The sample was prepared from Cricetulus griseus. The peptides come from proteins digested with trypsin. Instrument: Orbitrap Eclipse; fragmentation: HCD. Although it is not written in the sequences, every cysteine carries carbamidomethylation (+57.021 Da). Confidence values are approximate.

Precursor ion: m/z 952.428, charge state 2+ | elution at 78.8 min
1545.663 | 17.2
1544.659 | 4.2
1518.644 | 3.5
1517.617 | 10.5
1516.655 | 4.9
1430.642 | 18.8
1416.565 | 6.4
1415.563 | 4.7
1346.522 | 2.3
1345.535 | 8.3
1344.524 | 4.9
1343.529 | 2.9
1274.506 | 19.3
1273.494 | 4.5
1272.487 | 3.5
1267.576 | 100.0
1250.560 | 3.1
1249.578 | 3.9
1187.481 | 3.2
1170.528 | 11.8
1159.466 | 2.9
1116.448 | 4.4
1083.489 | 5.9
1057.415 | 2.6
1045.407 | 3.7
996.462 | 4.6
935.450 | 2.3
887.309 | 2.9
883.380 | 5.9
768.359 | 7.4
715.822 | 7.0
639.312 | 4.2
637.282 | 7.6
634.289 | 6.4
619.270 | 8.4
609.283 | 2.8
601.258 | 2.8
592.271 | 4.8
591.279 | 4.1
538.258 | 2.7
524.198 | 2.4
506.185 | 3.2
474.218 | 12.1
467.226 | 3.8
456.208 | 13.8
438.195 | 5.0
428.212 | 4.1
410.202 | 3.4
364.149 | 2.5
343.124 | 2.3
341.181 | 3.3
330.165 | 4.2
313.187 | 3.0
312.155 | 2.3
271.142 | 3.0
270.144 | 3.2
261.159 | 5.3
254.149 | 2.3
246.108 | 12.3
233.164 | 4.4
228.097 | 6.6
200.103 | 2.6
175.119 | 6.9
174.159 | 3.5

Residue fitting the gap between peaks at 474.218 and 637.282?
The gap comes to 163.064. The residue that fits is tyrosine (Y), residue mass 163.063.

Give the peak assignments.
{"y1 +R": 175.119, "y3 +YE": 467.226, "y4 +A": 538.258, "y5 +T": 639.312, "y6 +E": 768.359, "y7 +D": 883.380, "y8 +L": 996.462, "y9 +S": 1083.489, "y10 +S": 1170.528, "y11 +P": 1267.576, "y11²⁺": 634.289, "y12 +Y": 1430.642, "y12²⁺": 715.822, "y13 +D": 1545.663, "b3 +SGT": 246.108, "b5 +LD": 474.218, "b6 +Y": 637.282, "y11-H2O": 1249.578, "y11-NH3": 1250.560, "b3-H2O": 228.097, "b4-H2O": 341.181, "b5-H2O": 456.208, "b6-H2O": 619.270, "a6": 609.283, "internal TLD-H2O": 312.155, "internal TLD": 330.165, "internal AYE": 364.149}

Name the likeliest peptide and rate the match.
SGTLDYPSSLDETAYER
Match confidence: very high

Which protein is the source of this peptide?
Frataxin, mitochondrial (Fxn, A0A061II78), residues 80 to 96; the same sequence is also encoded elsewhere (other genes: 1).

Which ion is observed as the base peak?
m/z 1267.576 corresponds to y11, i.e. the last 11 residues (PSSLDETAYER), charge 1+.

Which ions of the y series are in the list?
y1, y3, y4, y5, y6, y7, y8, y9, y10, y11, y12 and y13.

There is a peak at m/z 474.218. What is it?
The ion at m/z 474.218 is b5, corresponding to the first 5 residues (SGTLD), charge 1+.